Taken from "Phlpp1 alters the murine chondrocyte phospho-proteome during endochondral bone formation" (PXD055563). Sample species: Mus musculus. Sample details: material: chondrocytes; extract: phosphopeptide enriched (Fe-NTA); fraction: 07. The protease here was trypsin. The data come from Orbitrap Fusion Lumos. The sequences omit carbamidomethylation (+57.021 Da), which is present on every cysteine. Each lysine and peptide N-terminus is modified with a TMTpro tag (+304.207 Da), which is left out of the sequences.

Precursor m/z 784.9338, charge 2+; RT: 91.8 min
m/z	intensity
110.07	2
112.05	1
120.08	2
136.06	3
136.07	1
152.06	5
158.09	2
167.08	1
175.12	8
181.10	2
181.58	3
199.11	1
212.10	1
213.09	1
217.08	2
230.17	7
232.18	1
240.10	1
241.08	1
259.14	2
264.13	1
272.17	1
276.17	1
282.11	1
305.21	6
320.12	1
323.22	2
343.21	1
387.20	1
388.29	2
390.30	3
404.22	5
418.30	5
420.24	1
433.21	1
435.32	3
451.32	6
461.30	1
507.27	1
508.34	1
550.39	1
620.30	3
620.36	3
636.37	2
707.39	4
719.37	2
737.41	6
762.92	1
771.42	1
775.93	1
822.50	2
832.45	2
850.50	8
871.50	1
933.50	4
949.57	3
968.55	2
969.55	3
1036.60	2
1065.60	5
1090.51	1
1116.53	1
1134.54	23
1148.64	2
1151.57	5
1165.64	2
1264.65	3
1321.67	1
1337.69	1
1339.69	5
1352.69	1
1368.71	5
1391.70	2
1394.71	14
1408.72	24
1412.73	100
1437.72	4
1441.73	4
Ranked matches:
#1 LW(diox)TLVSEQTR: 0.90
Modified residues: dioxidation on W2
Chemical formula: C63[13C]7H114N16[15N]2O22
Monoisotopic mass: 1567.8531 Da
Precursor mass error: -0.0 ppm
Protein match: Large ribosomal subunit protein uL15 (Rpl27a, P14115)
Neutral mass: 1567.853 Da
Stretches of unproven order: none
Annotated peaks:
| m/z | ion |
|---|---|
| 158.09 | y1-NH3+ |
| 175.12 | y1+ |
| 259.14 | y2-NH3+ |
| 276.17 | y2+ |
| 305.21 | tag ion |
| 387.20 | y3-NH3+ |
| 390.30 | a1+ |
| 404.22 | y3+ |
| 418.30 | b1+ |
| 433.21 | int(W(diox)TL) |
| 620.30 | y5+ |
| 636.37 | b2+ |
| 719.37 | y6+ |
| 737.41 | b3+ |
| 775.93 | precursor-H2O++ |
| 822.50 | a4+ |
| 832.45 | y7+ |
| 850.50 | b4+ |
| 933.50 | y8+ |
| 949.57 | b5+ |
| 1036.60 | b6+ |
| 1134.54 | y9-NH3+ |
| 1151.57 | y9+ |
| 1165.64 | b7+ |